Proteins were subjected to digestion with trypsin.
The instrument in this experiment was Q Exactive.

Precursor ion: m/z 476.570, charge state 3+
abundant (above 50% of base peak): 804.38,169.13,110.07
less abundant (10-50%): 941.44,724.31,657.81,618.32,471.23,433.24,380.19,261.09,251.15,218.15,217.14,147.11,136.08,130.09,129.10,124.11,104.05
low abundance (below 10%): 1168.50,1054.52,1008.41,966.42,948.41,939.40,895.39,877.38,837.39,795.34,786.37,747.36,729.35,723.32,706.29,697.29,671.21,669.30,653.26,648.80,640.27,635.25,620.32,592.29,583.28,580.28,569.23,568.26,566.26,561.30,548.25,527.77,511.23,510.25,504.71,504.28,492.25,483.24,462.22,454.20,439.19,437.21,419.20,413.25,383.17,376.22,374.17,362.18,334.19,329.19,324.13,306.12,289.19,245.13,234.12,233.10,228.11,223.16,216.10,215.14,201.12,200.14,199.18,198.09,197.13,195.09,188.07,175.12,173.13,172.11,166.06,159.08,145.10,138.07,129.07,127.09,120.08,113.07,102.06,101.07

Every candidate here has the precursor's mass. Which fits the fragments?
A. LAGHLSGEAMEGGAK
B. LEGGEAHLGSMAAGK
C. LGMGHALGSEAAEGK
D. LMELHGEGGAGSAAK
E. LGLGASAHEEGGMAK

LMELHGEGGAGSAAK, labeled D. Matched b and y ions stand at 3 for A, 2 for B, 2 for C, 19 for D and 4 for E.

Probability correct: 0.99
Peaks accounted for: GA-CO internal = 101.07 | imm. E = 102.06 | imm. M = 104.05 | imm. H = 110.07 | GA internal = 129.07 | y1-H2O = 129.10 | y1-NH3 = 130.09 | y3 2+ = 145.10 | y1 = 147.11 | SA internal = 159.08 | HG internal = 195.09 | AGS-H2O internal = 198.09 | y2-H2O = 200.14 | y2-NH3 = 201.12 | AGS internal = 216.10 | a2 = 217.14 | y2 = 218.15 | LH-CO internal = 223.16 | ME-CO internal = 233.10 | b2 = 245.13 | LH internal = 251.15 | ME internal = 261.09 | y3 = 289.19 | HGE-H2O internal = 306.12 | HGE internal = 324.13 | ELH-H2O internal = 362.18 | b3 = 374.17 | y4 = 376.22 | ELH internal = 380.19 | y5 = 433.24 | ELHG internal = 437.21 | y11-H2O 2+ = 462.22 | y11 2+ = 471.23 | y6 = 504.28 | MELH internal = 511.23 | y12 2+ = 527.77 | y7 = 561.30 | y13-H2O 2+ = 583.28 | y13 2+ = 592.29 | y8 = 618.32 | y14-H2O 2+ = 648.80 | y14 2+ = 657.81 | y9-H2O = 729.35 | y9 = 747.36 | y10-H2O = 786.37 | y10 = 804.38 | y11 = 941.44 | y12 = 1054.52